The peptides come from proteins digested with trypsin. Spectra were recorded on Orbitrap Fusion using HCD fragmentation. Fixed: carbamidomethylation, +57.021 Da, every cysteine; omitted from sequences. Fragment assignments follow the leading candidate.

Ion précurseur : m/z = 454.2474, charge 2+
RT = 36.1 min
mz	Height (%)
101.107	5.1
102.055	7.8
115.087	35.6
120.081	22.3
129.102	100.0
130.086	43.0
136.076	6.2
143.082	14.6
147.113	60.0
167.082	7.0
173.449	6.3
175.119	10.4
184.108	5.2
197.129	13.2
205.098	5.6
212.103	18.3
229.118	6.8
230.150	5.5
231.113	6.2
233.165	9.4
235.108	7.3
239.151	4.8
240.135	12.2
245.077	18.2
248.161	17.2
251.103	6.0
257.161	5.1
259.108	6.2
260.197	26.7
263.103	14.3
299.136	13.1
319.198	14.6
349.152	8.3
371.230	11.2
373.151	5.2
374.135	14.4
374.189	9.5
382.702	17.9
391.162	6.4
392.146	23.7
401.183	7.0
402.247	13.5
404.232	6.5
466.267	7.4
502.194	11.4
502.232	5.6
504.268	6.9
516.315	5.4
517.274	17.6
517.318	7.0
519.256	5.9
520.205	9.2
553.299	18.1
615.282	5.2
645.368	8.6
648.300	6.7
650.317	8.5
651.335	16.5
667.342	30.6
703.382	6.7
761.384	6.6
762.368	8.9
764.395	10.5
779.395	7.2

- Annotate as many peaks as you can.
  147.11 -> y1 +K, 260.20 -> y2 +I, 504.27 -> y4 +DE, 651.34 -> y5 +F, 779.40 -> y6 +Q, 257.16 -> b2 +KQ, 404.23 -> b3 +F, 519.26 -> b4 +D, 648.30 -> b5 +E, 761.38 -> b6 +I, 129.10 -> y1-H2O, 130.09 -> y1-NH3, 371.23 -> y3-H2O, 762.37 -> y6-NH3, 239.15 -> b2-H2O, 240.14 -> b2-NH3, 502.23 -> b4-NH3, 101.11 -> a1, 374.14 -> FDE-H2O internal, 391.16 -> QFD internal, 392.15 -> FDE internal, 520.21 -> QFDE internal, 102.06 -> immonium E, 120.08 -> immonium F

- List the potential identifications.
  KQFDEIK
Est. probability: 0.99

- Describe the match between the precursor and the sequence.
  From the calculated m/z, 454.2478, an error of -0.9 ppm follows.

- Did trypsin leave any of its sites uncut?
  Uncut after K1; total 1.

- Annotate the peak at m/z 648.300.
  m/z 648.300 corresponds to b5, i.e. the first 5 residues (KQFDE), charge 1+.

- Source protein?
  Tetratricopeptide repeat protein (HMPREF0397_0477, D5RB92), residues 797 to 803.